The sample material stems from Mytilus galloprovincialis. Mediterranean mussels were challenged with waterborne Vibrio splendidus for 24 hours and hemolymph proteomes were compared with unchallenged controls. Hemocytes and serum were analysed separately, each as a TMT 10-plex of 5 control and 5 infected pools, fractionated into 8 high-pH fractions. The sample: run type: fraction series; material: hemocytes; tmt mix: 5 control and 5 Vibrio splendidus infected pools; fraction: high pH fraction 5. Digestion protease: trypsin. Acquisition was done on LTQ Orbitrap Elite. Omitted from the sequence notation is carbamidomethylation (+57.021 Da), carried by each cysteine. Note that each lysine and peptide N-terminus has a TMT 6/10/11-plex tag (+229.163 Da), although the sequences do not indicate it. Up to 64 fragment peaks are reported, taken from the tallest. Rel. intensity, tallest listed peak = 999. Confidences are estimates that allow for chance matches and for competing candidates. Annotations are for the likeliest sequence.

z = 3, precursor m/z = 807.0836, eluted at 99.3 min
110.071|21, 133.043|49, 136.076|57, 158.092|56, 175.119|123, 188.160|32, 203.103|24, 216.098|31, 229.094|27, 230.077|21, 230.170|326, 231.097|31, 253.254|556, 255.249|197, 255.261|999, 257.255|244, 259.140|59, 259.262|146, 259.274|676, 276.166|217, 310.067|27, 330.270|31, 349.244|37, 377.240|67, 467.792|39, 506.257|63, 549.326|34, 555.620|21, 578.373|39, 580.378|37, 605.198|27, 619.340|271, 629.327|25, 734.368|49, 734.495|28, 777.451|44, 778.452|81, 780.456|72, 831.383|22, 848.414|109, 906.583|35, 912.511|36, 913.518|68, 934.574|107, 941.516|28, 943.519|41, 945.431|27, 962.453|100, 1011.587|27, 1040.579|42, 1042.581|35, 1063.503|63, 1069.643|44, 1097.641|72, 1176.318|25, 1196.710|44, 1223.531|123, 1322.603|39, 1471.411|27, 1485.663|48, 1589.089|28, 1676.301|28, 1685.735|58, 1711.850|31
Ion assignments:
| m/z | ion |
|---|---|
| 133.04 | imm(C(cam)) |
| 136.08 | imm(Y) |
| 158.09 | y1-17 |
| 175.12 | y1 |
| 230.17 | cleaved tag |
| 259.14 | y2-17 |
| 276.17 | y2 |
| 349.24 | a1 |
| 377.24 | b1 |
| 467.79 | b4(2+) |
| 506.26 | y4 |
| 549.33 | b5(2+) |
| 619.34 | y5 |
| 734.37 | y6 |
| 734.50 | b2 |
| 831.38 | y7-17 |
| 848.41 | y7 |
| 906.58 | a4 |
| 934.57 | b4 |
| 945.43 | y8-17 |
| 962.45 | y8 |
| 1063.50 | y9 |
| 1069.64 | a5 |
| 1097.64 | b5 |
| 1196.71 | b6 |
| 1223.53 | y10 |
| 1322.60 | y11 |
| 1485.66 | y12 |
| 1685.74 | y14 |
What it could be:
1. FKAEYVCTNNDITETR	high
Precursor mass error: +1.4 ppm
Intensity explained: 38%
Bond coverage: 13 of 15
Protein: Galectin (MGAL_10B009328, A0A8B6G7F6)
Species: Mytilus galloprovincialis
Precursor neutral mass: 2418.229 Da
Order not shown by the fragments: A3-E4, T13-E14